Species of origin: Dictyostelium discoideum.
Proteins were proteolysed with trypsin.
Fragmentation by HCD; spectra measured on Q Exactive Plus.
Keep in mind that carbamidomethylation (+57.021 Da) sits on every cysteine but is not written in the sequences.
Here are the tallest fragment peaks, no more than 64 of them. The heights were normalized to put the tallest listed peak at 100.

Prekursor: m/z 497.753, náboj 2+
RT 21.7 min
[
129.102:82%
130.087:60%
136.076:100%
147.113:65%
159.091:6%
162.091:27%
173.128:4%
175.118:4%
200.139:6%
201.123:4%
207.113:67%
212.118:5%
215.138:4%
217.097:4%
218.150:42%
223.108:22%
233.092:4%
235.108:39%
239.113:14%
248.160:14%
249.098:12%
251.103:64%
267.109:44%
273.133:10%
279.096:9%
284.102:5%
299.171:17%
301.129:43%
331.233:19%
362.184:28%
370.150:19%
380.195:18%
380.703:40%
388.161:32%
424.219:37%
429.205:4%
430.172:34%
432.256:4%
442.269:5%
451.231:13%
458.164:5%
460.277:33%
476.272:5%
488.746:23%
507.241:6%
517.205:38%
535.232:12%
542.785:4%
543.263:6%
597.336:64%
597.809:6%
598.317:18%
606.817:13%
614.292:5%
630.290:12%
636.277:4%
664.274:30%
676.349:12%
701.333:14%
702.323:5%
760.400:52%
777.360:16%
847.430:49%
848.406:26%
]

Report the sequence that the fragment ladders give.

At charge 2+, a precursor m/z of 497.753 gives a neutral mass of 993.491 Da.

Series: y; read from: C-terminus; start: water plus a proton (19.018):
y1 147.113: +128.095 = K
y2 218.150: +71.037 = A
y3 331.233: +113.083 = L/I
y4 460.277: +129.044 = E
y5 597.336: +137.059 = H
y6 760.400: +163.064 = Y
y7 847.430: +87.030 = S
Spacing between the final y ion and MH+: 147.07 = F

b ladder, read from the N-terminal end, beginning with a proton (1.007):
b2 235.108: +234.101 = possibly A + Y, or F + S, or H + P (order not shown)
b4 535.232: +300.124 = possibly H + Y, or N + W (order not shown)
b5 664.274: +129.042 = E
b6 777.360: +113.086 = L/I
Spacing between the final b ion and MH+ minus water: 199.13 = possibly A + K (order not shown)

The matched sequence, FSYHEIAK, has a theoretical mass of 993.492 Da. The ladders do not distinguish L from I.

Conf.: 0.99
Assignments: 147.113 = y1, 218.150 = y2, 331.233 = y3, 460.277 = y4, 597.336 = y5, 299.171 = y5(2+), 760.400 = y6, 380.703 = y6(2+), 847.430 = y7, 424.219 = y7(2+), 235.108 = b2, 535.232 = b4, 664.274 = b5, 777.360 = b6, 129.102 = y1-H2O, 130.087 = y1-NH3, 200.139 = y2-H2O, 201.123 = y2-NH3, 442.269 = y4-H2O, 217.097 = b2-H2O, 207.113 = a2, 636.277 = a5, 488.746 = parent-H2O(2+), 223.108 = SY-CO internal, 233.092 = SY-H2O internal, 239.113 = HE-CO internal, 249.098 = HE-H2O internal, 251.103 = SY internal, 267.109 = HE internal, 273.133 = YH-CO internal, 301.129 = YH internal, 362.184 = HEI-H2O internal, 370.150 = SYH-H2O internal, 380.195 = HEI internal, 388.161 = SYH internal, 430.172 = YHE internal, 451.231 = HEIA internal, 517.205 = SYHE internal, 136.076 = immonium Y